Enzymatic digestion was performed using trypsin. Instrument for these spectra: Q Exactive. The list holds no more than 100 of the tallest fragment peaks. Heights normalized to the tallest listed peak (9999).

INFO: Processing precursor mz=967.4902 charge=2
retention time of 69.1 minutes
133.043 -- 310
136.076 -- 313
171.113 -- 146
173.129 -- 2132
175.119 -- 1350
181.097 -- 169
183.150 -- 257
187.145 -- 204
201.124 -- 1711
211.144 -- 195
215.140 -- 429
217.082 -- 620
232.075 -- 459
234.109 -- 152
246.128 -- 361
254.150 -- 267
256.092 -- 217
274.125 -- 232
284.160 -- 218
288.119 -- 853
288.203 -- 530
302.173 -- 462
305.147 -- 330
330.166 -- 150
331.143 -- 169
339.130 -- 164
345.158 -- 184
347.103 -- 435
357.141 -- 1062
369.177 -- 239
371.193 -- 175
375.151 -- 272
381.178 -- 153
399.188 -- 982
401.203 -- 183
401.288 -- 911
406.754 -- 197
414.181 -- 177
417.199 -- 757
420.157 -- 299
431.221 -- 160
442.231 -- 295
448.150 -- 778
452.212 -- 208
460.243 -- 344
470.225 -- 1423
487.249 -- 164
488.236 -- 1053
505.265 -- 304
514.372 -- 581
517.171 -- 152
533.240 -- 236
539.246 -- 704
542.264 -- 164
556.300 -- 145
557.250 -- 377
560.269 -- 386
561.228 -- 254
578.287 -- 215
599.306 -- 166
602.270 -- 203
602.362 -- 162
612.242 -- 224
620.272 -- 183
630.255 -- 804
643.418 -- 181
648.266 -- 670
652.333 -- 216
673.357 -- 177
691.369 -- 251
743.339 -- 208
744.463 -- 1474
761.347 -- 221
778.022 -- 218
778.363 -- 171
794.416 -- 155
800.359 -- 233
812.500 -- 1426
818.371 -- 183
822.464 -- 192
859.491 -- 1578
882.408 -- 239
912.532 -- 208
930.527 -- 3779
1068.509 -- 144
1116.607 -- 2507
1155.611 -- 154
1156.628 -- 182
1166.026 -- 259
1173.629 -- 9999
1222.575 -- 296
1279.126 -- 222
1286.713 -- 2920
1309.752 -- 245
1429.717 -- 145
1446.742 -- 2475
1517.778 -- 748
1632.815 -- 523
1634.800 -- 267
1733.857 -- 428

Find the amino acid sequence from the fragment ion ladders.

The precursor's neutral mass is 1932.966 Da, given m/z 967.4902 and charge 2+.

y ions read from the C-terminal end; the starting point is water plus a proton (19.018):
y1 175.119: +156.101 = R
y2 288.203: +113.084 = L/I
y3 401.288: +113.085 = L/I
y4 514.372: +113.084 = L/I
y5 643.418: +129.046 = E
y6 744.463: +101.045 = T
y7 859.491: +115.028 = D
y8 930.527: +71.036 = A
y9 1116.607: +186.080 = W
y10 1173.629: +57.022 = G
y11 1286.713: +113.084 = L/I
y12 1446.742: +160.029 = C(+57.02)
y13 1517.778: +71.036 = A
y14 1632.815: +115.037 = D
y15 1733.857: +101.042 = T
MH+ exceeds the last y ion by 200.12, corresponding to maybe L/I + S, or T + V; order not shown

b-ion series, N-terminus onward, starting at 1.007 (a proton):
b2 201.124: +200.117 = maybe L/I + S, or T + V; order not shown
b3 302.173: +101.049 = T
b4 417.199: +115.026 = D
b5 488.236: +71.037 = A
b6 648.266: +160.030 = C(+57.02)
b7 761.347: +113.081 = L/I
b8 818.371: +57.024 = G

These steps get as far as (200.117 Da)TDAC[+57.0215]LGWADTELLLR, leaving the gaps open. L is written for L/I.

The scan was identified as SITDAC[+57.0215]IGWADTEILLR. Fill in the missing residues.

200.117: SI, 200.116 by calculation
The whole peptide comes to 1932.962 Da, against 1932.966 measured.

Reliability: 99%
What each peak is:
133.043: Imm-C(cam)
171.113: int. IG
173.129: a2+
175.119: y1+
187.145: int. IT-CO
201.124: b2+
215.140: int. IT
217.082: int. TD
232.075: int. AC[+57.0215]
246.128: int. C[+57.0215]I-CO
274.125: int. C[+57.0215]I
284.160: b3-H2O+
288.119: int. TDA
288.203: y2+
302.173: b3+
330.166: int. ITD
331.143: int. C[+57.0215]IG
345.158: int. AC[+57.0215]I
347.103: int. DAC[+57.0215]
399.188: b4-H2O+
401.203: int. ITDA
401.288: y3+
417.199: b4+
448.150: int. TDAC[+57.0215]
460.243: a5+
470.225: b5-H2O+
488.236: b5+
514.372: y4+
620.272: a6+
630.255: b6-H2O+
643.418: y5+
648.266: b6+
743.339: b7-H2O+
744.463: y6+
761.347: b7+
800.359: b8-H2O+
818.371: b8+
859.491: y7+
930.527: y8+
1116.607: y9+
1155.611: y10-H2O+
1156.628: y10-H2O+ 13C
1173.629: y10+
1286.713: y11+
1429.717: y12-NH3+
1446.742: y12+
1517.778: y13+
1632.815: y14+
1733.857: y15+